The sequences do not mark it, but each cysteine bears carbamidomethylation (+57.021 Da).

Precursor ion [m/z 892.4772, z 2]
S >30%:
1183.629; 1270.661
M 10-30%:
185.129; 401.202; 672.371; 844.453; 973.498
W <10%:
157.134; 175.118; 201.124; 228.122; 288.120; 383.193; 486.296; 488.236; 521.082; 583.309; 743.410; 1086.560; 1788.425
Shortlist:
#1 LATDLSPLETAPASIER [secure, 99%]
Modifications: none
Molecular formula: C77H130N20O28
Backbone bonds with an ion: 9 of 16
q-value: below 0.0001
Protein's organism: Caulobacter vibrioides
Measured neutral mass: 1782.940 Da
Assigned peaks:
ion	m/z
a2	157.134
y1	175.118
b2	185.129
LS internal	201.124
ATD internal	288.120
b4-H2O	383.193
b4	401.202
b6-H2O	583.309
y6	672.371
y7	743.410
y8	844.453
y9	973.498
y11	1183.629
y12	1270.661

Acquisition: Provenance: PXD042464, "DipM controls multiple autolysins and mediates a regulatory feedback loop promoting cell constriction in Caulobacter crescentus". The sample was obtained from Caulobacter vibrioides. The study maps protein interaction partners of the cell-division regulator DipM and its autolysin targets in Caulobacter crescentus by crosslinking co-immunoprecipitation and mass spectrometry. These runs belong to the SdpA-FLAG bait experiment, in which the FLAG-tagged lytic transglycosylase SdpA is compared with an untagged SdpA control strain. Experimental condition: strain: NA1000 derivative; material: cells; extract: anti-FLAG co-immunoprecipitation after formaldehyde crosslinking. Proteins were cut into peptides with trypsin. Fragmentation: HCD; instrument: Q Exactive Plus.